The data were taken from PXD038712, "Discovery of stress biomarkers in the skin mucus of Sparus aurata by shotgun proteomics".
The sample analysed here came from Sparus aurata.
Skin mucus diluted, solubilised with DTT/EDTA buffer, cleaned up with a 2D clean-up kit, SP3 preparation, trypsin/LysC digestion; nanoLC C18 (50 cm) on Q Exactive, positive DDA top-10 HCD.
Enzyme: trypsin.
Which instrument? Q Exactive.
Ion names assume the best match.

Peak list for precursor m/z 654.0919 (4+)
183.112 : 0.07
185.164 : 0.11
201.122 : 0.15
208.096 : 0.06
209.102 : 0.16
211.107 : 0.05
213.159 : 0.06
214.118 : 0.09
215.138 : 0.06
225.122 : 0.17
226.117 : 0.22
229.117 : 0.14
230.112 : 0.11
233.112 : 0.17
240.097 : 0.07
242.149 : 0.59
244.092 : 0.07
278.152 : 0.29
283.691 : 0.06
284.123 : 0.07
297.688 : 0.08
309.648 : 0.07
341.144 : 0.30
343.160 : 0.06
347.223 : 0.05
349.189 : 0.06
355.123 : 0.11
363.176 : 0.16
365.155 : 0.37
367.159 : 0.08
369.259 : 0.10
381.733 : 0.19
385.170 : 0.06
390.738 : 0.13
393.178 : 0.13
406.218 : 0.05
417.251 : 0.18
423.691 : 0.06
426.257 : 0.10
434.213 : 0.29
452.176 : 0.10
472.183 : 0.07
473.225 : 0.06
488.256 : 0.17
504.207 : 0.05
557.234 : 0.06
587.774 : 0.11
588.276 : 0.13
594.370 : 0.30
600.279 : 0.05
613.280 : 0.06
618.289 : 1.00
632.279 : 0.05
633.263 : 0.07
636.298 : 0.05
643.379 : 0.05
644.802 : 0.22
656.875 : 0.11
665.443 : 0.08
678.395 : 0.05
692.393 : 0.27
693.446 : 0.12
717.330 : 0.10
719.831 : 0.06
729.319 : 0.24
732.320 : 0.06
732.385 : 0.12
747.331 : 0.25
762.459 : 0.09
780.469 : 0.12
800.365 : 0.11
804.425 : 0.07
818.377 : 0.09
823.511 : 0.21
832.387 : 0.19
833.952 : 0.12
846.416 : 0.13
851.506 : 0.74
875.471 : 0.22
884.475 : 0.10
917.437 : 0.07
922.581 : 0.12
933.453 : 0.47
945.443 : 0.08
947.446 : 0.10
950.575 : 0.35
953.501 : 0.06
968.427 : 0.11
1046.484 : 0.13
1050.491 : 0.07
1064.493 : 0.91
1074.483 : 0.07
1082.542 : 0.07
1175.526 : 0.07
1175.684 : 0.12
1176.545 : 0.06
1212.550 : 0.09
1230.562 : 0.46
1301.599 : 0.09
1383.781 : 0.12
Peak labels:
* 618.289 = y_5
* 851.506 = b_8
* 1230.562 = y_11
* 950.575 = b_9
* 594.370 = b_5
* 341.144 = PQD internal
* 278.152 = y_2
* 434.213 = PQHA internal
* 692.393 = b_13 2+
* 747.331 = y_6
* 729.319 = y_6-H2O
* 226.117 = PQ internal
* 875.471 = b_17-H2O 2+
* 823.511 = a_8
* 381.733 = b_7-H2O 2+
* 832.387 = y_15 2+
* 417.251 = b_8-H2O 2+
* 363.176 = PQH internal
* 209.102 = HA internal
* 201.122 = TV internal
* 229.117 = VE internal
* 393.178 = y_3
* 390.738 = b_7 2+
* 922.581 = a_9
* 1175.684 = b_11
* 1383.781 = b_13
* 833.952 = b_16 2+
* 780.469 = b_7
* 656.875 = b_12 2+
* 185.164 = a_2
* 947.446 = y_8
* 426.257 = b_8 2+
* 884.475 = b_17 2+
* 369.259 = b_3
* 762.459 = b_7-H2O
* 1301.599 = y_12
* 1212.550 = y_11-H2O
* 297.688 = b_5 2+
* 309.648 = y_5 2+
* 183.112 = TV-H2O internal
* 244.092 = QD internal
* 472.183 = PQDM internal
* 284.123 = PGE internal
* 917.437 = y_17 2+
* 385.170 = PGET internal
* 719.831 = y_13 2+
* 213.159 = b_2
* 613.280 = PGETVE internal
* 600.279 = y_5-H2O
* 504.207 = y_4-NH3
* 211.107 = VE-H2O internal
* 347.223 = b_6 2+
Peptide: VLRPQVSAVPQHAPGETVEPQDMK
Confidence in the match: confident, 99%
Alternatives: n/a
Modified residues: none
Calculated monoisotopic mass: 2612.3381 Da
Mass error: +0.2 ppm
Share of listed intensity explained: 59%
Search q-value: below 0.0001
Source protein: Cytoplasmic dynein 1 heavy chain 1 (DYNC1H1, A0A671V6I0)
Location: 481-504
Measured neutral mass: 2612.338 Da
Probable co-eluting peptide: IQMSNLMNQAR [z=2] - b_2 242.149, y_4 488.256, y_7 846.416, y_8 933.453, y_9 1064.493